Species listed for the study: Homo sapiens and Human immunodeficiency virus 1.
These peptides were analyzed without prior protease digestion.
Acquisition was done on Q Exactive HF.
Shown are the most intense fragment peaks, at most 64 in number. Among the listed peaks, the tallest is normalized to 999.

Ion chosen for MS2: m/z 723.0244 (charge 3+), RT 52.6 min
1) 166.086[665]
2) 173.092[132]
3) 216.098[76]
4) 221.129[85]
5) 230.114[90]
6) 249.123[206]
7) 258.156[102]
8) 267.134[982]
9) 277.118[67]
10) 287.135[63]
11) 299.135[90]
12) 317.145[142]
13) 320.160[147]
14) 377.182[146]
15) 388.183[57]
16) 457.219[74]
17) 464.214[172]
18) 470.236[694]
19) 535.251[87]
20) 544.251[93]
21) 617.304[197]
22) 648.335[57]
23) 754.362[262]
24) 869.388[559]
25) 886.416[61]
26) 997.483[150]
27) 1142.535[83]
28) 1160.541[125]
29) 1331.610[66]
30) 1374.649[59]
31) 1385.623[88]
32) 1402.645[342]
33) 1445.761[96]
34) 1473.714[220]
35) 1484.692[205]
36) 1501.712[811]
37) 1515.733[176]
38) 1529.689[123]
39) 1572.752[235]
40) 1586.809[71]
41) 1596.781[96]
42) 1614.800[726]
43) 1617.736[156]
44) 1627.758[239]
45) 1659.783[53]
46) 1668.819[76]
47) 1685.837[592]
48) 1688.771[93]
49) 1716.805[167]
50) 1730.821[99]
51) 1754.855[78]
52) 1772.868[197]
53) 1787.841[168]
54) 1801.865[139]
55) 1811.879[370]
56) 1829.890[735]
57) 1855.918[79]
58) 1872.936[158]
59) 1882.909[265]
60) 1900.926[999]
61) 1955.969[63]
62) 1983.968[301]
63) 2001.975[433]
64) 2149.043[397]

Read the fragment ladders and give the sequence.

At charge 3+, a precursor m/z of 723.0244 gives a neutral mass of 2166.051 Da.

Starting from a proton (1.007), the b series reads from the N-terminus:
b2 258.156: +257.149 = possibly E + K, or R + T
b4 470.236: +212.080 = possibly D + P
b5 617.304: +147.068 = F
b6 754.362: +137.058 = H
b7 869.388: +115.026 = D
b8 997.483: +128.095 = K
b9 1160.541: +163.058 = Y
b11 1331.610: +171.069 = possibly G + N
b12 1402.645: +71.035 = A
b13 1501.712: +99.067 = V
b14 1614.800: +113.088 = L/I
b15 1685.837: +71.037 = A
b16 1772.868: +87.031 = S
b17 1829.890: +57.022 = G
b18 1900.926: +71.036 = A
b19 2001.975: +101.049 = T
From the last b ion up to MH+ less water: 147.07 = F

Putting the steps together: <257.149><212.080>FHDKY<171.069>AVLASGATF. This is not a full sequence. Leu and Ile weigh the same, so both are written L.

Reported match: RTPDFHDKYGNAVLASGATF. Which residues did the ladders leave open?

Gap 257.149 -> RT (257.149)
Gap 212.080 -> PD (212.080)
Gap 171.069 -> GN (171.064)
Whole peptide: calculated 2166.049 Da, measured 2166.051.

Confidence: 0.99
Annotation: y1+ (166.086), AT internal (173.092), ASG internal (216.098), GAT internal (230.114), y2-H2O+ (249.123), b2+ (258.156), y2+ (267.134), ASGA internal (287.135), SGAT internal (317.145), y3-H2O+ (320.160), y4-H2O+ (377.182), y5-H2O+ (464.214), b4+ (470.236), y6-H2O+ (535.251), HDKY internal (544.251), b5+ (617.304), y7-H2O+ (648.335), b6+ (754.362), b7+ (869.388), b8+ (997.483), b9-H2O+ (1142.535), b9+ (1160.541), b11+ (1331.610), a12+ (1374.649), b12-NH3+ (1385.623), b12+ (1402.645), a13+ (1473.714), b13-NH3+ (1484.692), b13+ (1501.712), a14+ (1586.809), b14-H2O+ (1596.781), b14+ (1614.800), b15-NH3+ (1668.819), b15+ (1685.837), b16-H2O+ (1754.855), b16+ (1772.868), b17-H2O+ (1811.879), b17+ (1829.890), a18+ (1872.936), b18-H2O+ (1882.909), b18+ (1900.926), b19-H2O+ (1983.968), b19+ (2001.975)